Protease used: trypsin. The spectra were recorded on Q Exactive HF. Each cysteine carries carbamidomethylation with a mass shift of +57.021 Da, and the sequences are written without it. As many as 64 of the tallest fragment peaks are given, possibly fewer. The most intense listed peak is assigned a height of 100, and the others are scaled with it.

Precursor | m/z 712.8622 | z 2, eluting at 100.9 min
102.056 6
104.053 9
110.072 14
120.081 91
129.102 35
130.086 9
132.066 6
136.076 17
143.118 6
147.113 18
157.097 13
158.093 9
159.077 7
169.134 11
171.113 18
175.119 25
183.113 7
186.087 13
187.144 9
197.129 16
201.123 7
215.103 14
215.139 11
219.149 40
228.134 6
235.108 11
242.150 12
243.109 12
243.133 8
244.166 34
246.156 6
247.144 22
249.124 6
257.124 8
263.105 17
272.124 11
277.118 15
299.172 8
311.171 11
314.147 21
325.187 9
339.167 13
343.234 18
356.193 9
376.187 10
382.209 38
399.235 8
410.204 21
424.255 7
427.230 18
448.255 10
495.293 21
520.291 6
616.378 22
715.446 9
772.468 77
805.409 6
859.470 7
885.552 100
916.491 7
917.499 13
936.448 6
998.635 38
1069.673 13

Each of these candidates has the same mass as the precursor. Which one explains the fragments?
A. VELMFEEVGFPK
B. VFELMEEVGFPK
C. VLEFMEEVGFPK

VFELMEEVGFPK, listed as B.

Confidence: 0.99
Annotation:
102.056 imm. E
104.053 imm. M
120.081 imm. F
129.102 y1-H2O
130.086 y1-NH3
147.113 y1
219.149 a2
244.166 y2
247.144 b2
376.187 b3
448.255 y4
805.409 y7
936.448 y8
Likely co-fragmented peptide: LGANAILGVSIAVAR (2+), giving b2 171.113, y1 175.119, b3 242.150, y2 246.156, b4 356.193, b5 427.230, y6 616.378, y7 715.446, y8 772.468, y9 885.552, y10 998.635, y11 1069.673